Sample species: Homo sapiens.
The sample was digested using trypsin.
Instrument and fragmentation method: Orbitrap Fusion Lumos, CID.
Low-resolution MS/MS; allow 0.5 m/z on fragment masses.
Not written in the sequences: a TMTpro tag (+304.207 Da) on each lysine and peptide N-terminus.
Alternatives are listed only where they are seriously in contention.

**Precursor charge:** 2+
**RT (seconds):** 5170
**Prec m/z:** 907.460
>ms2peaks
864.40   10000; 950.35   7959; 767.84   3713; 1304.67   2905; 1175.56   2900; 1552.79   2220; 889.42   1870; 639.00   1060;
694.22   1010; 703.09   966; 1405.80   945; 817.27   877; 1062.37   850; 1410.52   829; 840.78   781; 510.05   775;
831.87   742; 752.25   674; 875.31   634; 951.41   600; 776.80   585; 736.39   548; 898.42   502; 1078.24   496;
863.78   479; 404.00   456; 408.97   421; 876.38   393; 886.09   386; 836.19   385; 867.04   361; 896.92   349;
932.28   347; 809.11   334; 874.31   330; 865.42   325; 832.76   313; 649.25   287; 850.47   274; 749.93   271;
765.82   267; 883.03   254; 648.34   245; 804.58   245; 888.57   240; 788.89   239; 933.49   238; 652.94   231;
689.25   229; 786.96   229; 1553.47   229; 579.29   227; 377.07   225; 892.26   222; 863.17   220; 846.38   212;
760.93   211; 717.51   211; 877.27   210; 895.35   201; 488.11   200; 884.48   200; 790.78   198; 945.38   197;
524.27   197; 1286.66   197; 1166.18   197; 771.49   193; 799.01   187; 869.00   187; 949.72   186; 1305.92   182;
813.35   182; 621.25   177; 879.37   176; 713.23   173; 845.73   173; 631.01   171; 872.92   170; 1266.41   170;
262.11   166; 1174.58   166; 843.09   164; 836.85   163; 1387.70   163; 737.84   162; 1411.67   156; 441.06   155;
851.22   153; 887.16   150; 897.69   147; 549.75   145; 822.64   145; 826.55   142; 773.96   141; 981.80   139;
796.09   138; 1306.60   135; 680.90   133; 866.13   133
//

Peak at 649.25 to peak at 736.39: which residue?
Between the peaks lies a gap of 87.14, matching serine (S), for which the residue mass is 87.03.

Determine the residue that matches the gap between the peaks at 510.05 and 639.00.
Here the gap is 128.95, a match for glutamate (E) with its residue mass of 129.04.

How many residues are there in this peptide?
Length: 14 residues.

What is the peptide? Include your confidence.
VGSTSQPTLETFQD, probability 0.99

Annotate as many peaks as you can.
y3 (408.97), y4 (510.05), y5 (639.00), y6 (752.25), y8 (950.35), y13 (1410.52), b1 (404.00), b4 (649.25), b5 (736.39), b6 (864.40), b8 (1062.37), b9 (1175.56), b10 (1304.67), b11 (1405.80), b12 (1552.79), y8-H2O (932.28), b6-H2O (846.38), parent-H2O++ (898.42), b6 isotope (865.42), y8 isotope (951.41), y13 isotope (1411.67)

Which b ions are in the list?
b1, b4, b5, b6, b8, b9, b10, b11 and b12.

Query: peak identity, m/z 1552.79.
m/z: 1552.79 | Ion: b12 | Description: the first 12 residues (VGSTSQPTLETF), charge 1+

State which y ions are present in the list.
y3, y4, y5, y6, y8 and y13.